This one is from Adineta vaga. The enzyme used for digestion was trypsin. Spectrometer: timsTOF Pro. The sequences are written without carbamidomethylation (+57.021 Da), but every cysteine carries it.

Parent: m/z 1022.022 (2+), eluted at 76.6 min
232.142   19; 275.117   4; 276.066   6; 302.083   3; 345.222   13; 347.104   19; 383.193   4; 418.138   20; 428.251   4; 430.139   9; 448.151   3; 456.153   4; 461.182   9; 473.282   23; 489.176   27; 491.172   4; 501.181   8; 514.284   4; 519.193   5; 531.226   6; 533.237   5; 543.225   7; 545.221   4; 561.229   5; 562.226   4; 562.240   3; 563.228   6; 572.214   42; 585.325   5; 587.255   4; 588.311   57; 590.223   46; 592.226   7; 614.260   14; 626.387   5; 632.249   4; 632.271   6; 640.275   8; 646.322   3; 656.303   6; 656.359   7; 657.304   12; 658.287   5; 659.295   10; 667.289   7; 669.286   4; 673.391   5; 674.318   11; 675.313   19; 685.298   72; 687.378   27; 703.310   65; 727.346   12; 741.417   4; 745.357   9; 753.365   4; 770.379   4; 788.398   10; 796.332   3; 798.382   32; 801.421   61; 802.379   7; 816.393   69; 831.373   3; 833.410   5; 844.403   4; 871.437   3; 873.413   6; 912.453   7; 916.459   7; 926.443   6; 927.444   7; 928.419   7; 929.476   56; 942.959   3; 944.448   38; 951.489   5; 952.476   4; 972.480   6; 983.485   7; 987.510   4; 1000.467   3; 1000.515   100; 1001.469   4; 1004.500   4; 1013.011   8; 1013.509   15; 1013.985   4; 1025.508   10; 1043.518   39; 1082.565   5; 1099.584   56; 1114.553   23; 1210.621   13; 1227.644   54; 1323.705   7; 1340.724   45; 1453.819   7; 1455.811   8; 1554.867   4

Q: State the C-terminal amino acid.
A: Arginine, i.e. R.

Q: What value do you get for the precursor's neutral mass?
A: Multiplying (m/z − 1.00728) by 2 gives a neutral mass of 2042.029 Da.

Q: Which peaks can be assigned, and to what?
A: 232.142 y2, 275.117 a3, 276.066 int(CD), 345.222 y3, 347.104 int(ACD), 418.138 b4, 448.151 int(CDAT), 461.182 a5, 473.282 y4, 489.176 b5, 562.226 a6, 572.214 b6-H2O, 588.311 y5, 590.223 b6, 675.313 a7, 685.298 b7-H2O, 687.378 y6, 703.310 b7, 788.398 a8, 798.382 b8-H2O, 801.421 y7, 816.393 b8, 912.453 y8-NH3, 916.459 a9, 926.443 b9-H2O, 927.444 b9-H2O+i, 929.476 y8, 944.448 b9, 983.485 y9-NH3, 1000.515 y9, 1013.011 p-H2O^2, 1013.509 p-NH3^2, 1025.508 b10-H2O, 1043.518 b10, 1082.565 y10-NH3, 1099.584 y10, 1114.553 b11, 1210.621 y11-NH3, 1227.644 y11, 1323.705 y12-NH3, 1340.724 y12, 1453.819 y13, 1554.867 y14

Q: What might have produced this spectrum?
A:
1) AACDATLLQVAQNVDQIGR - firm, 99%

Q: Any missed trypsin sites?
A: No missed sites.

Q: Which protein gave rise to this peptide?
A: Guanine nucleotide-binding protein subunit beta (EDS130_LOCUS11417, A0A814BXG1, Adineta ricciae), residues 24 to 42; the same sequence is also encoded elsewhere (other genes: 4).